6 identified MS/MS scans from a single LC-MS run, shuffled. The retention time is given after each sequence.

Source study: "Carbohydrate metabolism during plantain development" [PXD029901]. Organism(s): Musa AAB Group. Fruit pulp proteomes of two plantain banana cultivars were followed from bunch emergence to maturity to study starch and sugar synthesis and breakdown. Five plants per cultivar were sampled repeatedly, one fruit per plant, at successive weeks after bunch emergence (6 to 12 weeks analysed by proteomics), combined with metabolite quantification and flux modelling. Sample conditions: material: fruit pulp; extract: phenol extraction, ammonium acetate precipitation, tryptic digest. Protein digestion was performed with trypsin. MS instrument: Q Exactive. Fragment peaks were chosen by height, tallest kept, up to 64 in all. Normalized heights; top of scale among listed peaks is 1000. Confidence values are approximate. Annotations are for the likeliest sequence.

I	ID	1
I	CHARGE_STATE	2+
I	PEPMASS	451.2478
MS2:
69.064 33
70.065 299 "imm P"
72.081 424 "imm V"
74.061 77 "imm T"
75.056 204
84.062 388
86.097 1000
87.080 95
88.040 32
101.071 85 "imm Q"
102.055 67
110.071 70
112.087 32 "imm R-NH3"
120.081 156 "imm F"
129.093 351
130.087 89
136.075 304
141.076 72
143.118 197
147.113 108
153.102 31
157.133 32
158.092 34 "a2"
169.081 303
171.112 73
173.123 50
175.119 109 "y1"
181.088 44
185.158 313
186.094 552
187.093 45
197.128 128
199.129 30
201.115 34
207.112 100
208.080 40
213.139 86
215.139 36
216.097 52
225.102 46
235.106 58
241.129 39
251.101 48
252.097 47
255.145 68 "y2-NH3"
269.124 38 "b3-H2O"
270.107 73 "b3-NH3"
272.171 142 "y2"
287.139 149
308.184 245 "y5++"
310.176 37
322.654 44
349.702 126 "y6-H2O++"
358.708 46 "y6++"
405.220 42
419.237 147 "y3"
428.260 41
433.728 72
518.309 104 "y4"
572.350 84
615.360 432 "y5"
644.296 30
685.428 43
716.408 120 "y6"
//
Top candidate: GQTPVFPR - almost certain
tR = 26.2 min

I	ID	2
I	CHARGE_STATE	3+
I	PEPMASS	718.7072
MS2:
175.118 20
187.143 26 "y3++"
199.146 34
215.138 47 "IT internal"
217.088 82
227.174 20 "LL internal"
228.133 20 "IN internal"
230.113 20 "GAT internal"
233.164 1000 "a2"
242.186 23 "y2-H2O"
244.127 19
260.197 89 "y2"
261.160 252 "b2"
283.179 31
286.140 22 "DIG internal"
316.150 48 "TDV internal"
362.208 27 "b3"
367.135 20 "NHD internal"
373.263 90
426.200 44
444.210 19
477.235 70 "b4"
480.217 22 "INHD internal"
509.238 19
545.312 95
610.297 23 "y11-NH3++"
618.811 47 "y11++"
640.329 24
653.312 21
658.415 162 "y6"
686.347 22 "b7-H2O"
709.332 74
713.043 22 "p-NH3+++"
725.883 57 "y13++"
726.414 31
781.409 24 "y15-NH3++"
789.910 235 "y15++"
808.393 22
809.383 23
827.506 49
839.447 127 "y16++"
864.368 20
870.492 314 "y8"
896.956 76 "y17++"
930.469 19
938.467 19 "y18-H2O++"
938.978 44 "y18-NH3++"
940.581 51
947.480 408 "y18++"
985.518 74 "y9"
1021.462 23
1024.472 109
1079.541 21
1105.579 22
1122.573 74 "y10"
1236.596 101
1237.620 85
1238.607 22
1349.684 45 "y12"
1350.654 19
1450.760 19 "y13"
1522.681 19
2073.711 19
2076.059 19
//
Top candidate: FITDVGATINHDPDIGDLLK - almost certain
tR = 38.2 min

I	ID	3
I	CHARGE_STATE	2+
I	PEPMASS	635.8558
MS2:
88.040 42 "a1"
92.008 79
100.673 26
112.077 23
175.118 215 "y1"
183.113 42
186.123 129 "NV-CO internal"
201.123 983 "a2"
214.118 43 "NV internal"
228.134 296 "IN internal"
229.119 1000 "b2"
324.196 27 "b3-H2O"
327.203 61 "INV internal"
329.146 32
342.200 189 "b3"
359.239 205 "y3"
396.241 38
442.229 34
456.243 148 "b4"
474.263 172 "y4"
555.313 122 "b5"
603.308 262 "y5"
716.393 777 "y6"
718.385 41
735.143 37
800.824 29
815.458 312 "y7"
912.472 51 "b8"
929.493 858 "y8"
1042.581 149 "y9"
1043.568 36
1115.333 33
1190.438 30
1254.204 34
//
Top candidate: DLINVLEDAIR - almost certain
tR = 43.7 min

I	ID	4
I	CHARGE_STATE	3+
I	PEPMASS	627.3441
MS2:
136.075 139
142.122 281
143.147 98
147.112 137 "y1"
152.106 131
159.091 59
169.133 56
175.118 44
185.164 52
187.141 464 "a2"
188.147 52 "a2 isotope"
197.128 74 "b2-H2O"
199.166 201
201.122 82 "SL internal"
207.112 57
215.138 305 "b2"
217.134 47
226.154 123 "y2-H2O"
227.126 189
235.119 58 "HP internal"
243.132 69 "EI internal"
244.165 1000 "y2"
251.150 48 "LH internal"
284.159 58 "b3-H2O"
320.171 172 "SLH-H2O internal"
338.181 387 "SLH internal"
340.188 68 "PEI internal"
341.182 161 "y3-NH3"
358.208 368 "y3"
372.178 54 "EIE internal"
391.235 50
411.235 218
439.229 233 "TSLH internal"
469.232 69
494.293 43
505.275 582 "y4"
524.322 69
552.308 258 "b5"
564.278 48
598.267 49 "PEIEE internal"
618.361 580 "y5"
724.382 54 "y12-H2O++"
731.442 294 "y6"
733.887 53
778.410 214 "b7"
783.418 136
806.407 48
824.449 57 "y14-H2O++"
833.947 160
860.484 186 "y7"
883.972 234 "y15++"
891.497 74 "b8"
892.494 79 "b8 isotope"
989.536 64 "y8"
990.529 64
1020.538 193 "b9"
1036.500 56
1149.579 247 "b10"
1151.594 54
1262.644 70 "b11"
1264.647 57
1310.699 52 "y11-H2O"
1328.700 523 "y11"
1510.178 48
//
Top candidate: LTSLHPEIEELLFNPK - almost certain
tR = 37.5 min

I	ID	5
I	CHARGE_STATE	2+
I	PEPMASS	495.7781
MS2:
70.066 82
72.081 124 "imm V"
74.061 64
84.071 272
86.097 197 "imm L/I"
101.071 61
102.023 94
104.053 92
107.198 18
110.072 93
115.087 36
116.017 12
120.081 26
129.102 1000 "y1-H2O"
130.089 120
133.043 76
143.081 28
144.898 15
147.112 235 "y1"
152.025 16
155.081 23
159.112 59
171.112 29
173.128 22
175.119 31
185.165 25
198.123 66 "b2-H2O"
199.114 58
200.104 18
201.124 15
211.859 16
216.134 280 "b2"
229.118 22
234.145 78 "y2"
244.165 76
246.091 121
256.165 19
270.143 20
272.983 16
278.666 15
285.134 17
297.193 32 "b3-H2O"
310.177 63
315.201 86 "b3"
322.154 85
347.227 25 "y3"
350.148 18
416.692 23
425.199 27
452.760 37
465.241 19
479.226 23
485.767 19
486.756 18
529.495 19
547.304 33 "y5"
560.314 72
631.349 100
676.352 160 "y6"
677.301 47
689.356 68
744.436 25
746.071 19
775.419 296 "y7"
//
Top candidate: SKVEAELSK - almost certain
tR = 16.1 min

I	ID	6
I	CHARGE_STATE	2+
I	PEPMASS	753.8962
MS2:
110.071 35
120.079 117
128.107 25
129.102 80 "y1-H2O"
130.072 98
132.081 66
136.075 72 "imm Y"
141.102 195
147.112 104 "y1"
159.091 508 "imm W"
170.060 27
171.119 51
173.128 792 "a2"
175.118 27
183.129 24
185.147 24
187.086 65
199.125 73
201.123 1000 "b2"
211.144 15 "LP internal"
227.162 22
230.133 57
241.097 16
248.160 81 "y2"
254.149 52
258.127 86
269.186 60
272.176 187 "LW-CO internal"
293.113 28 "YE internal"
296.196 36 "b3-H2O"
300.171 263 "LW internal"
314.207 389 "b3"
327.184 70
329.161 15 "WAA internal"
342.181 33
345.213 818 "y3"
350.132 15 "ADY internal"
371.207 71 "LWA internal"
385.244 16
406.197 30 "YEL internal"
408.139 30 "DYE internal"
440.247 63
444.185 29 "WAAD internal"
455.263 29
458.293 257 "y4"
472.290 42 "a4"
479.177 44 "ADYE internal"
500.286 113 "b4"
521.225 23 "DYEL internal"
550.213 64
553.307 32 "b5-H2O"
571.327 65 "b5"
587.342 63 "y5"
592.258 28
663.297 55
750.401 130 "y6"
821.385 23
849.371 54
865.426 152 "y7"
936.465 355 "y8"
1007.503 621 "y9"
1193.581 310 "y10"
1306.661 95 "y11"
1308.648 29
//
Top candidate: SILWAADYELPTK - almost certain
tR = 37.6 min